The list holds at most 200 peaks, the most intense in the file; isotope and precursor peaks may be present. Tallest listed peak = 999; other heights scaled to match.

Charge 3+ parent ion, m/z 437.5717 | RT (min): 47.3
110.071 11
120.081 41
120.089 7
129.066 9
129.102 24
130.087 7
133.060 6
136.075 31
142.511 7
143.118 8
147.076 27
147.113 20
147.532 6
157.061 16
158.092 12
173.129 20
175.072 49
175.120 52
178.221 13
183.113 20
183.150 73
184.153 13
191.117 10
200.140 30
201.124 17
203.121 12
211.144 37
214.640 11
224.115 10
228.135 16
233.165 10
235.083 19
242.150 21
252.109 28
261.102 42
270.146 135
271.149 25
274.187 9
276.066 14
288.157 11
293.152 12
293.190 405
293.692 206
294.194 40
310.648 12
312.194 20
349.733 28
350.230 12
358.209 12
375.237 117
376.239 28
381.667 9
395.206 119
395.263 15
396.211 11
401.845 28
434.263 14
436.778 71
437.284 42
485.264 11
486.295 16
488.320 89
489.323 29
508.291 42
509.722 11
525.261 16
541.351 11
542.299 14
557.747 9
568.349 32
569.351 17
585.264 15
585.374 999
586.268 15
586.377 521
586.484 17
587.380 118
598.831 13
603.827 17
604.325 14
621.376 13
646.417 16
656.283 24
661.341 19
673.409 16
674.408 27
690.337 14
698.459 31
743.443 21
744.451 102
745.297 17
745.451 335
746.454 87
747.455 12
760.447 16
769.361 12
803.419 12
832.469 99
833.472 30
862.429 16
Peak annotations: 175.120: y1 +R | 395.206: y3 +GY | 508.291: y4 +I | 621.376: y5 +I | 832.469: y7 +PN | 485.264: y8^2 +H | 542.299: y9^2 +N | 598.831: y10^2 +L | 228.135: b2 +NL | 690.337: b6 | 803.419: b7 +I | 158.092: y1-NH3 | 200.140: a2 | 110.071: imm(H) | 136.075: imm(Y) | 396.211: y3 iso1 | 833.472: y7 iso1
Putative peptide: NLNHPNIIGYR 90%
Mods: none | Elemental formula: C58H91N19O16 | Bonds covered: 8 of 10 | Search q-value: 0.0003 | From protein: Lymphokine-activated killer T-cell-originated protein kinase (Pbk, Q9JJ78) | Residues: 90-100 | Observed mass: 1309.693 Da | Residues whose order the peaks leave open: P5-N6, G9-Y10

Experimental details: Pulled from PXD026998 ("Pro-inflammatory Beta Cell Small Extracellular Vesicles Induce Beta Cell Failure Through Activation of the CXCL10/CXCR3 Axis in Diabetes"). The sample was obtained from Mus musculus. Recorded for this sample: strain: MIN6; material: small extracellular vesicles from beta cells. The enzyme used for digestion was trypsin. For these measurements the instrument was Orbitrap Fusion Lumos and fragmentation was done by HCD.